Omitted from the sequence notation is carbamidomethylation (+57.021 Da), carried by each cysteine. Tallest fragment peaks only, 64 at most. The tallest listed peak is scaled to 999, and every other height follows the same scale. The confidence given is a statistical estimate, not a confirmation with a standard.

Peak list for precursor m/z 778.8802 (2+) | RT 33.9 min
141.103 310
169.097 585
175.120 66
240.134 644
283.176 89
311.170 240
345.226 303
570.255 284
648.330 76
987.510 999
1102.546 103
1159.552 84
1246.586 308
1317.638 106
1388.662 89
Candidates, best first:
#1 PAAASGDPEITSDGIR (99%)
Mods: none
Chemical formula: C64H105N19O26
Error: -1.3 ppm
Measured neutral mass: 1555.746 Da
Assignments: 141.10: a2, 169.10: b2, 175.12: y1, 240.13: b3, 283.18: a4, 311.17: b4, 345.23: y3, 570.26: b7, 648.33: y6, 987.51: y9, 1102.55: y10, 1159.55: y11, 1246.59: y12, 1317.64: y13, 1388.66: y14

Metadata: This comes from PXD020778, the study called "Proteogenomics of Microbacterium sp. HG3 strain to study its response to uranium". The material is from Microbacterium sp. The sample: strain: HG3. The peptides result from digestion with trypsin. These spectra were measured on Q Exactive HF.